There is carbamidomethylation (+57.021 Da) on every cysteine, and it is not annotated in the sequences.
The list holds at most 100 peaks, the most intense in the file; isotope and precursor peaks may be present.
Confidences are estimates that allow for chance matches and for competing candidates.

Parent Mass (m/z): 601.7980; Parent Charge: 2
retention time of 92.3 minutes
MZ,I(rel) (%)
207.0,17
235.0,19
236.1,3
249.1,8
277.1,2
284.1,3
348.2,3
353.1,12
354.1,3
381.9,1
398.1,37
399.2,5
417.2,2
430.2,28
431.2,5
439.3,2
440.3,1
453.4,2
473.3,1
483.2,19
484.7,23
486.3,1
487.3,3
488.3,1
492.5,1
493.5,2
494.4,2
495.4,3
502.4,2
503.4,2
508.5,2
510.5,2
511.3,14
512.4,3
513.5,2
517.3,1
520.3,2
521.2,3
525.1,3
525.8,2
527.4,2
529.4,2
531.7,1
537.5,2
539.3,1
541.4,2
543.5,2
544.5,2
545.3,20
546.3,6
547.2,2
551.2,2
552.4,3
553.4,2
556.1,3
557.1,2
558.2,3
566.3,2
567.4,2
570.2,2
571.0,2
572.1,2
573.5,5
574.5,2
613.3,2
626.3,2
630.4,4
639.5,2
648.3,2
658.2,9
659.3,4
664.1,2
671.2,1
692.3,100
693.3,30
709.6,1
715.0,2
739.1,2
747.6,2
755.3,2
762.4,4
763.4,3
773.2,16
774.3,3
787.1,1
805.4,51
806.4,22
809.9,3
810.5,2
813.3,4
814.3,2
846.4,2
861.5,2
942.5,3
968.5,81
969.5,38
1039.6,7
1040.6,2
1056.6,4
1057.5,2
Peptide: YAYIFDPWK - 99%
Formula: C62H79N11O14; Mass error: +0.5 ppm; Explained intensity: 77%; Bonds covered: 7 of 8; Species: Mesomycoplasma hyopneumoniae; Observed mass: 1201.581 Da; Termini: one end was not made by the enzyme
Ions assigned: 207.0 a2; 235.0 b2; 398.1 b3; 399.2 b3 isotope; 430.2 y3; 431.2 y3 isotope; 483.2 a4; 484.7 y7^2; 511.3 b4; 512.4 b4 isotope; 520.3 y8^2; 545.3 y4; 546.3 y4 isotope; 658.2 b5; 659.3 b5 isotope; 692.3 y5; 693.3 y5 isotope; 773.2 b6; 774.3 b6 isotope; 805.4 y6; 806.4 y6 isotope; 968.5 y7; 969.5 y7 isotope; 1039.6 y8; 1040.6 y8 isotope; 1056.6 b8; 1057.5 b8 isotope

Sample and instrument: Organisms in this study: Mesomycoplasma hyopneumoniae 232 and Mycoplasma feriruminatoris. Sample conditions: strain: 232; material: cells; medium: Hayflick medium without glucose with 0.5% sodium pyruvate; time: 48 h growth. Proteolysis was carried out with trypsin. Peptides were fragmented with CID and the spectra were recorded on LTQ Orbitrap Velos. Fragment m/z values are accurate only to about 0.5.